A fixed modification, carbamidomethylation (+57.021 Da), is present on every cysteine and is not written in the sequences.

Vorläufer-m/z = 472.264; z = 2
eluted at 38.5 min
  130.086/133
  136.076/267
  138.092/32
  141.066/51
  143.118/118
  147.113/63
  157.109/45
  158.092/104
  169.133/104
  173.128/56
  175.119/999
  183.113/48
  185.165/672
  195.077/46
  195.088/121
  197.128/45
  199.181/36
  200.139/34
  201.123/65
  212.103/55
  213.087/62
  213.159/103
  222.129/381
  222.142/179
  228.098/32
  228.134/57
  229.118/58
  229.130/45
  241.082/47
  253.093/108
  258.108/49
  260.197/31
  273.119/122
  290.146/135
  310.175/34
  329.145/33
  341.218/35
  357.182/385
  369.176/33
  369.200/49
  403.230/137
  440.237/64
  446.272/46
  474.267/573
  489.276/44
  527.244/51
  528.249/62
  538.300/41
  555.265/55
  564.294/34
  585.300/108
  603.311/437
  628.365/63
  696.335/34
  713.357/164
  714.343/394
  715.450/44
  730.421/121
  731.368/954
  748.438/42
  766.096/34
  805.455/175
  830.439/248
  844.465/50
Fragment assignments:
ion	m/z
y1+ +R	175.119
y2+ +D	290.146
y3+ +L	403.230
y4+ +A	474.267
y5+ +E	603.311
y6+ +Q	731.368
y7+ +V	830.439
b2+ +LV	213.159
b3+ +Q	341.218
y1-H2O+	157.109
y1-NH3+	158.092
y2-NH3+	273.119
y5-H2O+	585.300
y6-H2O+	713.357
y6-NH3+	714.343
y6-H2O++	357.182
a2+	185.165
internal VQ-CO	200.139
internal LD-CO	201.123
internal VQ	228.134
internal LD	229.118
internal QE	258.108
internal QEA	329.145
Best candidate: LVQEALDR [favoured, 70%] or IVQEALDR [outside chance, 30%]
The I/L forms fit the peaks equally well.

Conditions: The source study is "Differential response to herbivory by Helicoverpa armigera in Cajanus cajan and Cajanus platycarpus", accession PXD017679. The sample originates from Cajanus cajan. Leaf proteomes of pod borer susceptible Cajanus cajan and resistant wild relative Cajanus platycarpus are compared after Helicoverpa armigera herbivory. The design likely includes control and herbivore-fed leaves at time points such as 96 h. The sample: material: leaf. The protease used was trypsin. The spectra were recorded on Q Exactive HF.